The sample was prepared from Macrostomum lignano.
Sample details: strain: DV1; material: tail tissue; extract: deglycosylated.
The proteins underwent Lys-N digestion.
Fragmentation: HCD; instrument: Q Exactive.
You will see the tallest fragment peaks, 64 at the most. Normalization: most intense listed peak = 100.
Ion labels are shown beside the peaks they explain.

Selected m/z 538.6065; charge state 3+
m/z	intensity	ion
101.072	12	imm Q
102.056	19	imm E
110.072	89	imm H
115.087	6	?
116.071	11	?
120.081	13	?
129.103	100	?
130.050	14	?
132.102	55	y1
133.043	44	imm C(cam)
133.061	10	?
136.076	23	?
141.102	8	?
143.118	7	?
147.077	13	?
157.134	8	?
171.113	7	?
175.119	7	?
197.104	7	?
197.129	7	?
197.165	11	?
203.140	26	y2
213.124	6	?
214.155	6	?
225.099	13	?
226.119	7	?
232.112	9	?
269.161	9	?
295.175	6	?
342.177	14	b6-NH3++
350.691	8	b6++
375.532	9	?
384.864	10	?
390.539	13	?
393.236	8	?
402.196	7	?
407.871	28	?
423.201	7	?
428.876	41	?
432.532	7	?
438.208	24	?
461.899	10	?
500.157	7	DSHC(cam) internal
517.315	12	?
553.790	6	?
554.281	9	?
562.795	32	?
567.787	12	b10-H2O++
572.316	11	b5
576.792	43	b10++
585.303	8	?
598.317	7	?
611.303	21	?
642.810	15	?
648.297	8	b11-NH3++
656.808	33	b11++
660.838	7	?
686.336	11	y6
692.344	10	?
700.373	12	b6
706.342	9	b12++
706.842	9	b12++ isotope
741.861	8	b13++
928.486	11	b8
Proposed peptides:
1. KRSAEQLDSHC(cam)VAL | 0.99
Modifications: carbamidomethylation on C11
Intensity explained: 42%
Backbone bonds with an ion: 7 of 13
Measured neutral mass: 1612.798 Da
Residues whose order the peaks leave open: K1-E5, L7-D8, S9-H10